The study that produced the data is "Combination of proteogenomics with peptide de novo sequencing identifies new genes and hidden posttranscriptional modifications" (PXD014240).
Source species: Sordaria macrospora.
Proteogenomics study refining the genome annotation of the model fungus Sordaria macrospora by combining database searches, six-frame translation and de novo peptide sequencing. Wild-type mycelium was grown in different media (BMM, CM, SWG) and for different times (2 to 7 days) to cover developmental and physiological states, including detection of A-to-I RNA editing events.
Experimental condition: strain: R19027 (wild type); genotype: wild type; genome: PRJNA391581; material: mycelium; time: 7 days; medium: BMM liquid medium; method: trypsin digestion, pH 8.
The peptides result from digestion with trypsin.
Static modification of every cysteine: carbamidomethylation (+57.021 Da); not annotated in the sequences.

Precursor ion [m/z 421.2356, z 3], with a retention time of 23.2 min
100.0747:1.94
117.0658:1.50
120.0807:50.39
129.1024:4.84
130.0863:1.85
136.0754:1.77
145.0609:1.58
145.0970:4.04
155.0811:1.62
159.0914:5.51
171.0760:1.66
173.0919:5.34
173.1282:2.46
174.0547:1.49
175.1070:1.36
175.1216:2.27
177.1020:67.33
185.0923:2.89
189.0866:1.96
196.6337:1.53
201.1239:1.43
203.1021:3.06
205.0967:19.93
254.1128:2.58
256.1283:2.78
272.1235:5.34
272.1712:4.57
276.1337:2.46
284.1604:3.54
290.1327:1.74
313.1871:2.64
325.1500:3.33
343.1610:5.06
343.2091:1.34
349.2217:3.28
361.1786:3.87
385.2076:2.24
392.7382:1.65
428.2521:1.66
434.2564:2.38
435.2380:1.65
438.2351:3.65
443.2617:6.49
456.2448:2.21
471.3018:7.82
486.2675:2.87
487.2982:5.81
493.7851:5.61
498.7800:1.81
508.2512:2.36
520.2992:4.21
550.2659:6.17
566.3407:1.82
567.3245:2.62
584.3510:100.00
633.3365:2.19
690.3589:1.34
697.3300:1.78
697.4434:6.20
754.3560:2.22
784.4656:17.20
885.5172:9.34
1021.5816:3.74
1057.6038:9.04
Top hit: GFATTSLPSKPR (confidence 0.99)
PTMs: none | Elemental formula: C56H92N16O17 | Calculated monoisotopic mass: 1260.6826 Da | Cleavages seen: 9 of 11 | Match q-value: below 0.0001 | From protein: RNA helicase (SMACR_07645, A0A8S8ZWU4) | Location: 17-28 | Taxon: Sordaria macrospora | Order not shown by the fragments: G1-F2, S9-K10
Fragment assignments:
584.35	y(5)+
177.10	a(2)+
120.08	F immonium
205.10	b(2)+
784.47	y(7)+
885.52	y(8)+
1057.60	y(10)+
443.26	y(8)++
697.44	y(6)+
487.30	y(4)+
493.79	y(9)++
173.09	int. AT
272.12	int. TTS-H2O
272.17	y(2)+
520.30	y(10)-H2O++
145.10	int. AT-CO
349.22	y(6)++
203.10	int. TT
185.09	int. PS
313.19	int. PSK
567.32	y(5)-NH3+
173.13	int. SL-CO
276.13	b(3)+
434.26	y(8)-H2O++
175.12	y(1)+
385.21	int. SLPS
189.09	int. TS
566.34	y(5)-H2O+
290.13	int. TTS
171.08	int. TS-H2O
392.74	y(7)++
155.08	int. AT-H2O
201.12	int. SL
175.11	int. TT-CO